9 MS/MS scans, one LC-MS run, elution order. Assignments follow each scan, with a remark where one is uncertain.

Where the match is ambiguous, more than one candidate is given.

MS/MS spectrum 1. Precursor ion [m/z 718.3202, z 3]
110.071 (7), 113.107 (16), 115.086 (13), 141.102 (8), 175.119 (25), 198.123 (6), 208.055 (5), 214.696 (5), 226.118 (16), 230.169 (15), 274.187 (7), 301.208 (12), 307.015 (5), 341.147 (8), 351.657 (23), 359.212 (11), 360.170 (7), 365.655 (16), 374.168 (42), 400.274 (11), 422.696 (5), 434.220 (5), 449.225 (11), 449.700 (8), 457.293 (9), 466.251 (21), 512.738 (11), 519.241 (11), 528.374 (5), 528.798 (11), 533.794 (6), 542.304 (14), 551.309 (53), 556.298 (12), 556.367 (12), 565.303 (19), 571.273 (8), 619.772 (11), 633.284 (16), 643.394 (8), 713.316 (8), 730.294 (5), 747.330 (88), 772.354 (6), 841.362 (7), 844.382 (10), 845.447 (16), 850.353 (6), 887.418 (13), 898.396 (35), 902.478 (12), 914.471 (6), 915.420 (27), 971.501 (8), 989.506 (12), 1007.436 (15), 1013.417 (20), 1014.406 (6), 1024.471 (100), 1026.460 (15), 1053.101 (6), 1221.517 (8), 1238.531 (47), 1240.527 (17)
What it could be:
* [TMT6plex]-EC[Carbamidomethyl]NNPAPQN[Deamidated]GGASC[Carbamidomethyl]PGHR [strong]
Cleavages seen: 12 of 17 | Taxon: Bos taurus | Order taken from the database: P7-Q8, G11-A12, S13-C14, P15-H17
Annotation:
mz,ion
747.33,b4
1238.53,y12
898.40,y9
915.42,b6
175.12,y1
466.25,y4
1013.42,y10
633.28,b3
230.17,cleaved tag
887.42,a6
449.23,y4-NH3
619.77,y12 2+
359.21,b1
519.24,b2
844.38,b5
1221.52,y12-NH3
341.15,internal PQN[Deamidated]
449.70,y9 2+
713.32,y6
110.07,imm(H)
841.36,y8
730.29,b4-NH3

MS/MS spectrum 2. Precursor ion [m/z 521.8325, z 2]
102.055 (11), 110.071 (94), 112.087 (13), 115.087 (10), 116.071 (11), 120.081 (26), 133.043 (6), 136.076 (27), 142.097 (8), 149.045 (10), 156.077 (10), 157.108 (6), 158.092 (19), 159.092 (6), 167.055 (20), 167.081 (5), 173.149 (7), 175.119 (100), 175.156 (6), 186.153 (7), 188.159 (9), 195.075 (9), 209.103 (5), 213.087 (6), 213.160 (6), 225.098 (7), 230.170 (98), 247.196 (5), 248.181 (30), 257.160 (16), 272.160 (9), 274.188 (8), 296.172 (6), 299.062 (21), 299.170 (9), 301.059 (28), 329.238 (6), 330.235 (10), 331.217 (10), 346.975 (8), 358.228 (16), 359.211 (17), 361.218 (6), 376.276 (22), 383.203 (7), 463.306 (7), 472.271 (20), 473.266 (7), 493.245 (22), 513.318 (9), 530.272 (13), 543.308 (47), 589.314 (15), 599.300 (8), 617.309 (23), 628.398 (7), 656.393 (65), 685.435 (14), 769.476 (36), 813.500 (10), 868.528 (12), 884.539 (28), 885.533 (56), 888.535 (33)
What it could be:
* [TMT6plex]-QNALLVR [weak]
* [TMT6plex]-QNALIVR [weak]
These differ only by I and L, which have the same mass.
Annotation under the best match:
mz,ion
175.12,y1
230.17,cleaved tag
656.39,b4
543.31,b3
769.48,b5
472.27,b2
158.09,y1-NH3
358.23,b1
257.16,y2-NH3
685.44,y6
112.09,imm(R-NH3)
330.24,a1
299.17,internal NAL
513.32,prec-NH3 2+
274.19,y2
628.40,a4
157.11,y1-H2O

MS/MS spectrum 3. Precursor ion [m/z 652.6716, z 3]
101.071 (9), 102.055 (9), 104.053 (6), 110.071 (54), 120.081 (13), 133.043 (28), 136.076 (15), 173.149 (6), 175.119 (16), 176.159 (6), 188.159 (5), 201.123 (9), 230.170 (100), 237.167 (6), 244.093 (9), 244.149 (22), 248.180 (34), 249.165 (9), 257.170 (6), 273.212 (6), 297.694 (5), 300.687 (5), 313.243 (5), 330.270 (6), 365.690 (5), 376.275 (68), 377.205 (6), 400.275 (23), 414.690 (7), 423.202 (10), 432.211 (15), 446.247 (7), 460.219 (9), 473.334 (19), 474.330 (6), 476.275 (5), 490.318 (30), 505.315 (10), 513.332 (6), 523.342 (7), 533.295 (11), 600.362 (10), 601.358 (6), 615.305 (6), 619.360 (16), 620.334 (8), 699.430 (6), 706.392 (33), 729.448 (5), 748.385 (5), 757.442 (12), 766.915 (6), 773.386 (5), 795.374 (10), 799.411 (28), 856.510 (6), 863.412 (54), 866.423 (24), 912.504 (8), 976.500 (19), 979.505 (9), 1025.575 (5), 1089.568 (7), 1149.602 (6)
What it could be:
* [TMT6plex]-M[Oxidation]VGSQDILC[Carbamidomethyl]SENK[TMT6plex] with an M+1 precursor [very strong]
Cleavages seen: 11 of 12 | Taxon: Bos taurus | Order taken from the database: S4-Q5
Annotation:
mz,ion
230.17,cleaved tag
376.28,y1
863.41,b6
706.39,y4
490.32,y2
799.41,b6-CH4SO
133.04,imm(C(cam))
866.42,y5
976.50,b7
619.36,y3
533.30,b3
979.51,y6
101.07,imm(Q)
102.06,imm(E)
104.05,imm(M)
377.21,b1
476.28,b2
748.39,b5
1025.58,b8-CH4SO

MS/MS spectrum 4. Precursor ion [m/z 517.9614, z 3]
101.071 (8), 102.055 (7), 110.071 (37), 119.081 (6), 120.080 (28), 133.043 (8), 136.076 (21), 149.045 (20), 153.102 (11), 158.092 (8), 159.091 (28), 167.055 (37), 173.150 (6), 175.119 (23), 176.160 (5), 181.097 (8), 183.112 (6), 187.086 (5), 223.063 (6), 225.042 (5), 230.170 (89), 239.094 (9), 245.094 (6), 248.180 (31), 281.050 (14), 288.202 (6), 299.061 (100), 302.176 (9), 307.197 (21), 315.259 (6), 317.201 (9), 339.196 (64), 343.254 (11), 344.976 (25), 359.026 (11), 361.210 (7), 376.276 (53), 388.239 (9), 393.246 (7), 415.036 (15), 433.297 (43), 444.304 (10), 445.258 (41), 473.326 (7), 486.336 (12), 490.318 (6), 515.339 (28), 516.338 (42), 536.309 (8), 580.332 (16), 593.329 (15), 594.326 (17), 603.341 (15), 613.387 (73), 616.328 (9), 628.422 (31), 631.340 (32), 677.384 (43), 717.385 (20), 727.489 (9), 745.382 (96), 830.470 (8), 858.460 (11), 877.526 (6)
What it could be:
* [TMT6plex]-SAGWNIPM[Oxidation]AK[TMT6plex] with an M+3 precursor [strong]
* [TMT6plex]-SAGWNIP[Oxidation]MAK[TMT6plex] with an M+3 precursor [very weak]
Positional isomers that this scan does not fully resolve.
Cleavages seen: 7 of 9 | Taxon: Bos taurus | Order taken from the database: P7-A9
Annotation under the best match:
mz,ion
745.38,b5
230.17,cleaved tag
376.28,y1
445.26,b3
631.34,b4
159.09,imm(W)
717.39,a5
603.34,a4
858.46,b6
317.20,b1
388.24,b2
830.47,a6

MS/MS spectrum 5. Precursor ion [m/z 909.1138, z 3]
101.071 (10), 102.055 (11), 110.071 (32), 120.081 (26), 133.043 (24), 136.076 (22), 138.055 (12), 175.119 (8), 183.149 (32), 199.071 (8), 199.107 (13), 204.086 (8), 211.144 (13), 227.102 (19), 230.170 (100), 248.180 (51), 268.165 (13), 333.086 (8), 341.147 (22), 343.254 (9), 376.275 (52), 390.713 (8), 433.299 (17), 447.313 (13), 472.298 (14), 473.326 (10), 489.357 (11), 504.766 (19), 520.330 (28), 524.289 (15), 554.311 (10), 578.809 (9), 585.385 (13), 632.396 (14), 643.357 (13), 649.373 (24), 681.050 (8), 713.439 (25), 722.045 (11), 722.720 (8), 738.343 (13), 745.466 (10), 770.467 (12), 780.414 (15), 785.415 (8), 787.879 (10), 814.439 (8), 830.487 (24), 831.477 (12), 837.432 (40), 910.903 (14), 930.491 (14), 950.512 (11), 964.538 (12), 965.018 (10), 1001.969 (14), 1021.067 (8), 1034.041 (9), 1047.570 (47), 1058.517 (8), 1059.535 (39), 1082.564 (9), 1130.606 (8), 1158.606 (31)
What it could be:
* [TMT6plex]-LELQGC[Carbamidomethyl]EVN[Deamidated]GC[Carbamidomethyl]STPLGMESGK[TMT6plex] [strong]
Cleavages seen: 16 of 20 | Taxon: Bos taurus | Order taken from the database: N9-T13
Annotation:
mz,ion
230.17,cleaved tag
376.28,y1
1047.57,y8
837.43,y6
1059.54,b7
1158.61,b8
520.33,y3
713.44,b4
649.37,y4
133.04,imm(C(cam))
433.30,y2
780.41,y5
524.29,y8 2+
930.49,b6
472.30,b2
585.39,b3
268.17,internal PLG
770.47,b5
950.51,y7
102.06,imm(E)
101.07,imm(Q)
343.25,b1
333.09,internal N[Deamidated]GC[Carbamidomethyl]
390.71,y5 2+
1130.61,y9-H2O

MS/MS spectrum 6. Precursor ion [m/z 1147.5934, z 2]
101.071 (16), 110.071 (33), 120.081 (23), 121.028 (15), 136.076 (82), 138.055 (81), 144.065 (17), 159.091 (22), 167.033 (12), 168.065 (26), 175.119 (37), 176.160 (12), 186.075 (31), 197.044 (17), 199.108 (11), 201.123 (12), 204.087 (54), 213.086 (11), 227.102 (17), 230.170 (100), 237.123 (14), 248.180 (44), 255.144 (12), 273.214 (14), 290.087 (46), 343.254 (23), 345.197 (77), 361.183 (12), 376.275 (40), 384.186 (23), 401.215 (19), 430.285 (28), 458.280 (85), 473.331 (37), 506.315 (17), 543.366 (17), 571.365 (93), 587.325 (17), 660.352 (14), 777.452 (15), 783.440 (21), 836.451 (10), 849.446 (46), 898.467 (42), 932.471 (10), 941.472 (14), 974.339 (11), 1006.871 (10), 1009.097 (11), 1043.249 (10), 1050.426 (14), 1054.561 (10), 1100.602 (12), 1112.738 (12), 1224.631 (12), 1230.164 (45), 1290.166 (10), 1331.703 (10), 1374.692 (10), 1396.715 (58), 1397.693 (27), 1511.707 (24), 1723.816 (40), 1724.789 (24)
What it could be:
* [TMT6plex]-DLLPDN[Deamidated]GVYIDSFTLPER [very strong]
Cleavages seen: 9 of 17 | Taxon: Bos taurus | Order taken from the database: P4-D5, G7-V8, Y9-D11, S12-L15, P16-E17
Annotation:
mz,ion
230.17,cleaved tag
571.37,b3
458.28,b2
136.08,imm(Y)
345.20,b1
1396.72,y12
849.45,y7
898.47,b6
1723.82,y15
175.12,y1
430.29,a2
120.08,imm(F)
384.19,y3-NH3
783.44,b5
401.22,y3
543.37,a3
1054.56,b8

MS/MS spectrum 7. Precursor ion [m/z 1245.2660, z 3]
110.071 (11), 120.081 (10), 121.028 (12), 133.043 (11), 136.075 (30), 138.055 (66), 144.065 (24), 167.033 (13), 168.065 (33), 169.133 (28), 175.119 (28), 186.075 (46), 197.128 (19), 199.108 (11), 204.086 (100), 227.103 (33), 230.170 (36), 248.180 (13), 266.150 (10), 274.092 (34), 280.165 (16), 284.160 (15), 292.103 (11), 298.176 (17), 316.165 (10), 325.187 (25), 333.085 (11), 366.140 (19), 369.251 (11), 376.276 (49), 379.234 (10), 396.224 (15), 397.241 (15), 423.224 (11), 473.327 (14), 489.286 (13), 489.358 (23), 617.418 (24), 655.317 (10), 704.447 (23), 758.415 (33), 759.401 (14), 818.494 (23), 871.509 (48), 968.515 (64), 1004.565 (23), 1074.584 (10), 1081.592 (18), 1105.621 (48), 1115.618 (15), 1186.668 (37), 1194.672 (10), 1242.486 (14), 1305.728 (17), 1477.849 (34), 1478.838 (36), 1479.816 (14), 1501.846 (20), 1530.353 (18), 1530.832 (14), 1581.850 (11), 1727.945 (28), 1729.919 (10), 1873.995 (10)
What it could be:
* C[Carbamidomethyl]GDTSSSTVTLGC[Carbamidomethyl]LVSSYMPEPVTVTWNSGALK[TMT6plex] [strong]
Cleavages seen: 11 of 32 | Taxon: Bos taurus | Order taken from the database: C1-D3, T4-M19, P20-E21, P22-V23, T24-V25, G30-A31
Annotation:
mz,ion
376.28,y1
1105.62,y8
1186.67,y9-H2O
230.17,cleaved tag
136.08,imm(Y)
1727.95,y14
617.42,y4
1004.57,y7
818.49,y6
489.36,y2
704.45,y5
1501.85,y12
1305.73,y10
298.18,internal PVT
280.17,internal PVT-H2O
397.24,internal PVTV
133.04,a1
423.22,internal PEPV
333.09,b3

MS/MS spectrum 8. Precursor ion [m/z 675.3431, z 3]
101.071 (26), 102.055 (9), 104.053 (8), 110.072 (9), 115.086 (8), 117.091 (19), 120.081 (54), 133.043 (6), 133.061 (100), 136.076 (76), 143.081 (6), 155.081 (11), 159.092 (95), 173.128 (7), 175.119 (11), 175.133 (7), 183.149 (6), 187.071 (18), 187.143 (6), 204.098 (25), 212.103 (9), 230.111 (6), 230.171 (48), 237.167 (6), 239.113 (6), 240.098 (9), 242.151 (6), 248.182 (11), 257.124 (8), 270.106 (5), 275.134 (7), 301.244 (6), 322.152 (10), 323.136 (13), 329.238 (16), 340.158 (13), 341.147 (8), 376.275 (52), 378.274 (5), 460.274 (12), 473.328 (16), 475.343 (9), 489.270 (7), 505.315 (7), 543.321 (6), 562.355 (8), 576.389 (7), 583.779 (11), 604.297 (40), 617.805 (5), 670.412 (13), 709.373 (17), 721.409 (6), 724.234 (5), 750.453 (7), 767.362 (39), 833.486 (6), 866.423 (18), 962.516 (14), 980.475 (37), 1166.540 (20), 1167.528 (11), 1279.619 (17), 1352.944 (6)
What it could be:
* [TMT6plex]-VC[Carbamidomethyl]N[Deamidated]YVNWIQQTIAAN [very strong]
Cleavages seen: 11 of 14 | Taxon: Sus scrofa | Order taken from the database: Q9-I12
Annotation:
mz,ion
133.06,y1
159.09,imm(W)
136.08,imm(Y)
230.17,cleaved tag
604.30,b3
767.36,b4
980.48,b6
101.07,imm(Q)
204.10,y2
1166.54,b7
187.07,y2-NH3
866.42,b5
1279.62,b8
329.24,b1
212.10,internal QT-H2O
257.12,y3-H2O
115.09,internal AA-CO
275.13,y3
489.27,b2
301.24,a1
242.15,internal IQ
143.08,internal AA
230.11,internal QT
133.04,imm(C(cam))

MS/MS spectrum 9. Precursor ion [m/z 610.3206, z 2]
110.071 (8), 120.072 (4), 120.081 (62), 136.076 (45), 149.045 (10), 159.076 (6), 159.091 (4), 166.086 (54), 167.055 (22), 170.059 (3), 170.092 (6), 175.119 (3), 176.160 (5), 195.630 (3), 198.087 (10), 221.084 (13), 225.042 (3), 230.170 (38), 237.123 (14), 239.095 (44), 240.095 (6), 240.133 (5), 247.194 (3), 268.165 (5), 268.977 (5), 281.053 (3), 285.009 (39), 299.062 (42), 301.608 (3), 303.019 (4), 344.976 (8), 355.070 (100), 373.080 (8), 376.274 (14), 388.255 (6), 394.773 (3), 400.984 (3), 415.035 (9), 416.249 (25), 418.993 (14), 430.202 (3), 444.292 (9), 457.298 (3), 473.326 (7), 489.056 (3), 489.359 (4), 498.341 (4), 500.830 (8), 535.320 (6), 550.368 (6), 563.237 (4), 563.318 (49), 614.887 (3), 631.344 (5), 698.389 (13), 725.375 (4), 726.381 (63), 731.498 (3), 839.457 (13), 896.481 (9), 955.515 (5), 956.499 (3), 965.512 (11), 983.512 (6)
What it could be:
* [TMT6plex]-WFYIGSAF [very strong]
Cleavages seen: 7 of 7 | Order taken from the database: none
Annotation:
mz,ion
726.38,b3
120.08,imm(F)
166.09,y1
563.32,b2
136.08,imm(Y)
230.17,cleaved tag
416.25,b1
237.12,y2
839.46,b4
698.39,a3
965.51,b6-H2O
896.48,b5
535.32,a2
388.26,a1
983.51,b6
159.08,internal SA
159.09,imm(W)

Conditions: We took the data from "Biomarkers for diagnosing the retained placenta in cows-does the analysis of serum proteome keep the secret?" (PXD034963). Origin (species): Bos taurus. The study asked whether the serum proteome of dairy cows reveals biomarkers of retained placenta. Serum collected 12-24 h after calving from 9 cows with retained placenta and 6 with physiologic puerperium was compared by TMT-labelled LC-MS/MS, with each run holding five samples plus a pooled internal standard. The sample: material: serum; time: 12-24 h after calving; mixed groups: retained placenta and physiologic puerperium samples plus pooled internal standard. The proteins were cleaved with trypsin. The experiment used Q Exactive as its mass spectrometer.